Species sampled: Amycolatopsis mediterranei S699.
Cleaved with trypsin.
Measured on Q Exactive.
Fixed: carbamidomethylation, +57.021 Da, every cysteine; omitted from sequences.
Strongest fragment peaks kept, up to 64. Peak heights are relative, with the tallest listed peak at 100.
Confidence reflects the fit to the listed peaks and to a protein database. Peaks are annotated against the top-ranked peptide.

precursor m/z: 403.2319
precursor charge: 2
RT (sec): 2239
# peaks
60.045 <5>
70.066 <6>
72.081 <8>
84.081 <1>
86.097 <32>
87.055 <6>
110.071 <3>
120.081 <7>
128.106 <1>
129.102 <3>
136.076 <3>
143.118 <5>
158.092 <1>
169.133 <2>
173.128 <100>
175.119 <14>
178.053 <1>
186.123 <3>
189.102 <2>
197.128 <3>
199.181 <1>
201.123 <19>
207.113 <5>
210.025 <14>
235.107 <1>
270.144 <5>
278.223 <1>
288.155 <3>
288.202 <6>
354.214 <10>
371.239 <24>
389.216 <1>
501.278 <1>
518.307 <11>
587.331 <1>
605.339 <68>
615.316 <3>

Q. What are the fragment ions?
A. 60.045 a1; 70.066 imm. P; 72.081 imm. V; 86.097 imm. L/I; 120.081 imm. F; 158.092 y1-NH3; 169.133 int(PV-CO); 173.128 a2; 175.119 y1; 197.128 int(PV); 201.123 b2; 207.113 int(SF-CO); 235.107 int(SF); 270.144 b3-H2O; 288.155 b3; 354.214 y3-NH3; 371.239 y3; 501.278 y4-NH3; 518.307 y4; 587.331 y5-H2O; 605.339 y5

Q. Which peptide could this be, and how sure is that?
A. SLSFPVR (prob. 98%)

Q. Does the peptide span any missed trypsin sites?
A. No missed cleavages.